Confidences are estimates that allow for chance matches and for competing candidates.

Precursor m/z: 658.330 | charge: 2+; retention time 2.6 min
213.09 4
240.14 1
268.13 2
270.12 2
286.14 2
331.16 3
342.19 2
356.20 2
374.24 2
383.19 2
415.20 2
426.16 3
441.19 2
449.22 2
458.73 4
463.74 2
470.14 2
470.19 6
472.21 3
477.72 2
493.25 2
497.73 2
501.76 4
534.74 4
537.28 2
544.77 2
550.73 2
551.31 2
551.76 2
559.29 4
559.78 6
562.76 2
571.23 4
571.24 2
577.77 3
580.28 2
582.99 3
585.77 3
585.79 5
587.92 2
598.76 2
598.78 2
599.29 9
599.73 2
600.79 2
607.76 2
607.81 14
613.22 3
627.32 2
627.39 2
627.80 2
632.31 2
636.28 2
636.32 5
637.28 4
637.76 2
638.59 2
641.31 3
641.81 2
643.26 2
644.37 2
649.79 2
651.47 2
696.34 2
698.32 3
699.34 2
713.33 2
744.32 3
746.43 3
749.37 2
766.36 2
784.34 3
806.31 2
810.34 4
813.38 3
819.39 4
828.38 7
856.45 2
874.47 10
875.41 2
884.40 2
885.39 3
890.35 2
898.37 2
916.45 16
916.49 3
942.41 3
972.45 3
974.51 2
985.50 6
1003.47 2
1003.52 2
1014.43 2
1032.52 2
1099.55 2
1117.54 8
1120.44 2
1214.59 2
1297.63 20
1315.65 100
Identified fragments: 374.24 -> y3 +LNK, 874.47 -> y7, 501.76 -> y8^2+ +Q, 1117.54 -> y9 +D, 559.29 -> y9^2+, 1214.59 -> y10 +P, 607.81 -> y10^2+, 571.23 -> b5, 699.34 -> b6 +K, 828.38 -> b7 +E, 942.41 -> b8 +N, 856.45 -> y7-H2O, 985.50 -> y8-NH3, 493.25 -> y8-NH3^2+, 1099.55 -> y9-H2O, 599.29 -> y10-NH3^2+, 286.14 -> a3, 1315.65 -> parent, 559.78 -> y9^2+ isotope
Rank 1: TPDQEKENLNK, 0.99
Modifications: none
Chemical formula: C54H90N16O22
Calculated monoisotopic mass: 1314.6416 Da
Backbone bonds with an ion: 8 of 10
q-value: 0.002
Precursor neutral mass: 1314.645 Da
Termini: one end was not made by the enzyme

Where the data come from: Enzymatic digestion was performed using trypsin. Tandem mass spectra were obtained on timsTOF Pro.